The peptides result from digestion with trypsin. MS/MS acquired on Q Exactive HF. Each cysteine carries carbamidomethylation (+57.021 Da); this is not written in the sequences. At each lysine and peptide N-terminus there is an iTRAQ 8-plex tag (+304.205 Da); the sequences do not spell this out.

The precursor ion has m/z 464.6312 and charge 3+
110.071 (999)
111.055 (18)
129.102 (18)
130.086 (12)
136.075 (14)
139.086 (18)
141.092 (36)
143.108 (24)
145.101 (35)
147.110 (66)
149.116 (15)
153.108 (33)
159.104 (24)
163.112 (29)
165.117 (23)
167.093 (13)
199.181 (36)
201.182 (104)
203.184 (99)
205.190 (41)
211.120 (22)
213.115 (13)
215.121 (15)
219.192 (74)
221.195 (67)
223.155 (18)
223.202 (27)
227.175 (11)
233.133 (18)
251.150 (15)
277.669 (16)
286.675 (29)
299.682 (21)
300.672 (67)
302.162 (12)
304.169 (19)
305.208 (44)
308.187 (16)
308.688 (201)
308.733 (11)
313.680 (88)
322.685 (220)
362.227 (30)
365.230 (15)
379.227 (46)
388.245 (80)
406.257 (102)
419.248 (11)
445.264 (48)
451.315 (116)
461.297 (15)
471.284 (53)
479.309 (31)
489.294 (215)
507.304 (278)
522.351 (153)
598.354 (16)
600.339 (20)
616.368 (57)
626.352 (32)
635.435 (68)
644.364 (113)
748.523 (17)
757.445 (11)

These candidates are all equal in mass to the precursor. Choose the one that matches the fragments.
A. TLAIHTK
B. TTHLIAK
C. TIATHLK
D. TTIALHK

The answer is B.

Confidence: 0.99
Assigned peaks: {"110.07": "immonium H", "199.18": "internal LI-CO", "223.16": "internal HL-CO", "227.18": "internal LI", "251.15": "internal HL", "305.21": "cleaved tag", "313.68": "b3-H2O(2+)", "322.69": "b3(2+)", "379.23": "b4(2+)", "406.26": "b1", "451.32": "y1", "471.28": "b6(2+)", "479.31": "a2", "489.29": "b2-H2O", "507.30": "b2", "522.35": "y2", "616.37": "a3", "626.35": "b3-H2O", "635.44": "y3", "644.36": "b3", "748.52": "y4", "757.45": "b4"}